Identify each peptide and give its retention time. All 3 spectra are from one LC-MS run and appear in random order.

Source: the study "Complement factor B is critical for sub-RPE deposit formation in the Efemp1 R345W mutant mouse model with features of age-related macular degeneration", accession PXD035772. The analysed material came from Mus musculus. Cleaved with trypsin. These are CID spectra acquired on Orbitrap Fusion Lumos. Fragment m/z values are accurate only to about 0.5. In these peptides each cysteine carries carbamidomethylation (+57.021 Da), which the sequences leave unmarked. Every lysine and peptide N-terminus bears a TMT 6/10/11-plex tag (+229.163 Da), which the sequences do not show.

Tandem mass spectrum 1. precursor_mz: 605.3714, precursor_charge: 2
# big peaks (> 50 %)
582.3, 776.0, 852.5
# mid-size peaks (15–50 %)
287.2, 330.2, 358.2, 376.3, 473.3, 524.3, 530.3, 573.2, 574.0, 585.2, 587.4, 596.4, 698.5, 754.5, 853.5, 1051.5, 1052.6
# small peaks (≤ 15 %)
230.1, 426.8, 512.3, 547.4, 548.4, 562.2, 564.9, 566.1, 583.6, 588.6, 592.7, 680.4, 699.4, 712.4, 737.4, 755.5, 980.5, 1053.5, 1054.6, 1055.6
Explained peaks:
287.2  b1
330.2  a2
358.2  b2
376.3  y1
426.8  y7++
473.3  y2
512.3  b4
530.3  y3
596.4  parent-H2O++
680.4  b6
698.5  y5
699.4  y5 isotope
737.4  b7
852.5  y7
853.5  y7 isotope
Top hit: GAPGPAGPK [confident]
RT: 35.2 min

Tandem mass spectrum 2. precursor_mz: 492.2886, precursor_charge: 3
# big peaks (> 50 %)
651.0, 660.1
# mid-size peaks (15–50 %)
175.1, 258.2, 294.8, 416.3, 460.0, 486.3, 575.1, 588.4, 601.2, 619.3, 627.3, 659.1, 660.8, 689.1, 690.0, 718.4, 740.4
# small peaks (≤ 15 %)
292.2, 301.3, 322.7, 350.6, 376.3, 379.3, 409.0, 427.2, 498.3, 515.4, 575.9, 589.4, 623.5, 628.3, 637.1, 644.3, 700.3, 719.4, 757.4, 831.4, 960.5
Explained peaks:
175.1  y1
258.2  y4++
322.7  y5++
350.6  b5-H2O++
379.3  y6++
416.3  b6++
427.2  b2-H2O or y3-NH3
486.3  parent-H2O+++
498.3  y4-NH3
515.4  y4
601.2  b4-H2O
619.3  b4
627.3  y5-NH3
628.3  y5-NH3 isotope
644.3  y5
651.0  b10++
700.3  b5-H2O
718.4  b5
719.4  b5 isotope
740.4  y6-NH3
757.4  y6
831.4  b6
960.5  b7
Top hit: SQSSVLEAIRR [confident]
RT: 79.5 min

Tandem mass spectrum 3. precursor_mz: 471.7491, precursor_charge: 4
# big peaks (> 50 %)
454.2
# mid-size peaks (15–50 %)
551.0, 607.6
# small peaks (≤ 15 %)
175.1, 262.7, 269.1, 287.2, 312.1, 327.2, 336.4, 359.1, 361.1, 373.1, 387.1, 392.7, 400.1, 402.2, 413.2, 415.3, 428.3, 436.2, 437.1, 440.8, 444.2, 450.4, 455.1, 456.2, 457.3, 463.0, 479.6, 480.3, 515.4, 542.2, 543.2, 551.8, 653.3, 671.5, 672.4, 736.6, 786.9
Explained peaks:
175.1  y1
392.7  y6++
413.2  y3
415.3  b5++
428.3  y7++
515.4  b7++
542.2  y4
543.2  y4 isotope
551.0  b8++
607.6  b9++
653.3  y5-H2O
671.5  y5
736.6  b11++
Top hit: RVSEQEAALEETHR [confident]
RT: 31.4 min